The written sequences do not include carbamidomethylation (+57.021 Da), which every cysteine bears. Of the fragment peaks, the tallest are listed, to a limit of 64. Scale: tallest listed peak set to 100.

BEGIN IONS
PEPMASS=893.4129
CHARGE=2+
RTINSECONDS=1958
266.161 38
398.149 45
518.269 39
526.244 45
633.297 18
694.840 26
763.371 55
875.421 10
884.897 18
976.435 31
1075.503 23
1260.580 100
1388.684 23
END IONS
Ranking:
#1 MEHKGQVEVDDSQQR [99%]
Mods: none | Monoisotopic mass: 1784.8112 Da | Matched intensity: 98% | Cleavages seen: 7 of 14 | Protein match: Nucleoprotein/polynucleotide-associated enzyme (PP_1658, Q88MB6) | Organism: Pseudomonas putida
Ions assigned: y4 at 518.269; y5 at 633.297; y8 at 976.435; y9 at 1075.503; y11 at 1260.580; y12 at 1388.684; y12^2 at 694.840; y13^2 at 763.371; b3 at 398.149; b4 at 526.244; precursor-17^2 at 884.897; internal HK at 266.161

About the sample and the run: Organism of origin: Pseudomonas putida KT2440. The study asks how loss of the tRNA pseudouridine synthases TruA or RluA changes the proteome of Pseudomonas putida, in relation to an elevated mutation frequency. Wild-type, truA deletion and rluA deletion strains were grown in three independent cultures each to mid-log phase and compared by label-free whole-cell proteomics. Sample conditions: strain: PaW85 (KT2440 isogenic); material: whole cells; genotype: rluA deletion; medium: M9 glucose + casamino acids; time: mid-log phase. Proteins were digested with trypsin. Instrument of acquisition: LTQ Orbitrap XL.